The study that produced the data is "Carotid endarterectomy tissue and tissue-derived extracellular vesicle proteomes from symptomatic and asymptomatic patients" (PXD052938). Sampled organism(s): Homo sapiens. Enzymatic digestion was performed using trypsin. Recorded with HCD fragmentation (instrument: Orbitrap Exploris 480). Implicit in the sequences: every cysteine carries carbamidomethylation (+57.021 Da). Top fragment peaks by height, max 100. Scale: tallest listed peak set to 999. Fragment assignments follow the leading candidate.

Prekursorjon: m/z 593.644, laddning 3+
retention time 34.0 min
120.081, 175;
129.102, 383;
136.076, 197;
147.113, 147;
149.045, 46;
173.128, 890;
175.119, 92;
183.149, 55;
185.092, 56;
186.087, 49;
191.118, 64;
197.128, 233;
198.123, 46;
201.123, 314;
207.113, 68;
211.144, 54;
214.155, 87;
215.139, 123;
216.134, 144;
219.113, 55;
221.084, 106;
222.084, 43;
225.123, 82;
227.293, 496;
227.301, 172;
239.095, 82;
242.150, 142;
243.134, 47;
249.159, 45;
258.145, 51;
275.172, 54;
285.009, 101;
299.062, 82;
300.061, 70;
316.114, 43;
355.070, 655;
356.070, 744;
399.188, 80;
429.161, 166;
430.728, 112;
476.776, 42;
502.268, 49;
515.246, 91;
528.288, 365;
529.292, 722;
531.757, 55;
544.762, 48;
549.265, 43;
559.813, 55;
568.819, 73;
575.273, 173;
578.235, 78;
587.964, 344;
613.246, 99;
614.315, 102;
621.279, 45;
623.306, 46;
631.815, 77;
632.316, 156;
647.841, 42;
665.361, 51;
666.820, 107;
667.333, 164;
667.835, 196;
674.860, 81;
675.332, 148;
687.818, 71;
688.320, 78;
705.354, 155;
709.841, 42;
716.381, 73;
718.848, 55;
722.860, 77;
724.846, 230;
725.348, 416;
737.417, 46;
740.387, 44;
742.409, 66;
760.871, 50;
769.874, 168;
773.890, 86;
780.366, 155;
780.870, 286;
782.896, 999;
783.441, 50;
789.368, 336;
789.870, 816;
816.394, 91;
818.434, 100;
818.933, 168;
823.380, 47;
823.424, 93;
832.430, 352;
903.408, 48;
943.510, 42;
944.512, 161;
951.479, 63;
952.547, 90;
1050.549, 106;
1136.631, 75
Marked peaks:
197.128  y2-H2O
198.123  b2-H2O
215.139  y2
216.134  b2
399.188  internal PSDV
429.161  internal PDTD
476.776  b9(2+)
515.246  b5
559.813  b11-H2O(2+)
568.819  b11(2+)
587.964  precursor-NH3(3+)
613.246  internal PSPDTD
614.315  b6
674.860  b13(2+)
716.381  b14-H2O(2+)
742.409  b7
773.890  b15-H2O(2+)
782.896  b15(2+)
823.424  b16-H2O(2+)
832.430  b16(2+)
952.547  b9
1136.631  b11
Candidate: KSPSDVKPLPSPDTDVP - near certain, 99%
Chemical formula: C78H127N19O28
Calculated monoisotopic mass: 1777.9098 Da
Explained intensity: 22%
Cleavages seen: 9 of 16
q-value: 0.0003
Protein match: Glycophorin-A (GYPA, P02724)
Protein positions: 120-136
Neutral mass: 1777.910 Da